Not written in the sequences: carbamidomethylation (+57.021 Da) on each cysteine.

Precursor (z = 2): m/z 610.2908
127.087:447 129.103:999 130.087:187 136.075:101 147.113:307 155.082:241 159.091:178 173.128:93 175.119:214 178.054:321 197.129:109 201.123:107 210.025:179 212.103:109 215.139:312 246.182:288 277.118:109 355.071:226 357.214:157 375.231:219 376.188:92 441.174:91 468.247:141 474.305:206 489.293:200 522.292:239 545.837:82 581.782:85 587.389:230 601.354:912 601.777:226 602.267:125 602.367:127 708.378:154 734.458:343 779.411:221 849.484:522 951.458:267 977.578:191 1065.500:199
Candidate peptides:
* GPNGDAWFEVK - confident
Modifications: none
Theoretical neutral mass: 1218.5669 Da
Intensity explained: 46%
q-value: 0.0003
From protein: Heat shock 70 kDa protein, mitochondrial (mhsp70, Q8I0H7)
Measured neutral mass: 1218.567 Da
Explained peaks: 127.087 (a2), 129.103 (y1-H2O), 130.087 (y1-NH3), 147.113 (y1), 155.082 (b2), 159.091 (imm(W)), 246.182 (y2), 357.214 (y3-H2O), 376.188 (internal-FEV), 441.174 (b5), 522.292 (y4), 581.782 (y10 2+), 601.777 (prec-NH3 2+), 708.378 (y5), 779.411 (y6), 951.458 (y8), 1065.500 (y9)

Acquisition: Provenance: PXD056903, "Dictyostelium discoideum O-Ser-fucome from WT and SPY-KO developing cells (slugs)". Species of origin: Dictyostelium discoideum. Proteins were proteolysed with trypsin. Spectra were acquired by HCD fragmentation; the instrument was Q Exactive Plus.